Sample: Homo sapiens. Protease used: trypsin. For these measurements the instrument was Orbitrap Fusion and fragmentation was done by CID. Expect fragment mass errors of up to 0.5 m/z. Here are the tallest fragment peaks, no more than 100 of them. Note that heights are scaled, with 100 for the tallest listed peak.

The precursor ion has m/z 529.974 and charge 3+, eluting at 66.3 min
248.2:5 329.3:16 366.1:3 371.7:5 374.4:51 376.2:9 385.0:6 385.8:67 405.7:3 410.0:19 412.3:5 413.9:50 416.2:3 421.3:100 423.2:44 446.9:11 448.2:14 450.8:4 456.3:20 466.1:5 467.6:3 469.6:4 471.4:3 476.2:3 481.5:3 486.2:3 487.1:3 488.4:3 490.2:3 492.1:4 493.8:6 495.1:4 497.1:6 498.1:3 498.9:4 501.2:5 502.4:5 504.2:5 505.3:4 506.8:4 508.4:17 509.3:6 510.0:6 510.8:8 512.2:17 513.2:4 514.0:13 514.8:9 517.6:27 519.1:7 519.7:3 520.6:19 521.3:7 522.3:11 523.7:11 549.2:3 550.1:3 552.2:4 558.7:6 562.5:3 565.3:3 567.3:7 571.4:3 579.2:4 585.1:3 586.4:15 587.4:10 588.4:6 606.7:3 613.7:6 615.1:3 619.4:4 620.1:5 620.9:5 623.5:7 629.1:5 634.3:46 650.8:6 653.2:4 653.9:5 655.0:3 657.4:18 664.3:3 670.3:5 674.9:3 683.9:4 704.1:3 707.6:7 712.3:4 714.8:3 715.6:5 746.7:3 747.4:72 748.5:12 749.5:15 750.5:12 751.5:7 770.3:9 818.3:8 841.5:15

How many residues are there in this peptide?
Peptide length = 12 residues.

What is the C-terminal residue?
Arginine (R).

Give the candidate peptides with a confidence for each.
(+229.16)-AADK(+42.01)LAPAQYIR, 0.95

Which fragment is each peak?
b4^2+ 329.3
y6^2+ 374.4
b5^2+ 385.8
y7^2+ 410.0
b6^2+ 421.3
b4 657.4
y6 747.4
y6 iso1 748.5
b5 770.3
y7 818.3
b6 841.5

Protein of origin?
SNW domain-containing protein 1 (SNW1, Q13573), residues 167 to 178.